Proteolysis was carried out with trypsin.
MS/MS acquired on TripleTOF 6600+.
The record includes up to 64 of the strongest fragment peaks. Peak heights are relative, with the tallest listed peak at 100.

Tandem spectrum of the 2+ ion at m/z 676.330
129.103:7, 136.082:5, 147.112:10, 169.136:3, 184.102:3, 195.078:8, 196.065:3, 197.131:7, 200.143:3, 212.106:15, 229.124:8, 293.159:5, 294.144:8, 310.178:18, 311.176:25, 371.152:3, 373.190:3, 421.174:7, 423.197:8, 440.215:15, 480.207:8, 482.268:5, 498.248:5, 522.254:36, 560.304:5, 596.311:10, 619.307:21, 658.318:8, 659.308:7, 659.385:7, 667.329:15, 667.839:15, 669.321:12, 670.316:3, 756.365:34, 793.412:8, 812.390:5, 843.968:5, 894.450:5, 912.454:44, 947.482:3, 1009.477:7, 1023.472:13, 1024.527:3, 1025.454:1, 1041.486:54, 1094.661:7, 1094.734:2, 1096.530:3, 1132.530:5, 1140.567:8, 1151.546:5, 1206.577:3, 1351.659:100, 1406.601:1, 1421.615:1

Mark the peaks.
  147.112 y1 +K
  310.178 y2 +Y
  522.254 y4 +PD
  669.321 y5 +F
  756.365 y6 +S
  912.454 y8 +GV
  1041.486 y9 +E
  1140.567 y10 +V
  619.307 y11²⁺ +P
  212.106 b2 +NP
  311.176 b3 +V
  440.215 b4 +E
  596.311 b6 +GV
  129.103 y1-H2O
  894.450 y8-H2O
  1023.472 y9-H2O
  195.078 b2-NH3
  293.159 b3-H2O
  294.144 b3-NH3
  423.197 b4-NH3
  480.207 b5-NH3
  812.390 b8-H2O
  1025.454 b10-NH3
  667.329 p-H2O²⁺
  1351.659 p
  169.136 int PV-CO
  197.131 int PV
  482.268 int PVEGV

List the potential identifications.
NPVEGVSFPDYK [almost certain, 99%]

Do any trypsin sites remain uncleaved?
No.

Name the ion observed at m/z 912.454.
The peak at m/z 912.454 is assigned to y8, which represents the last 8 residues (GVSFPDYK), charge 1+.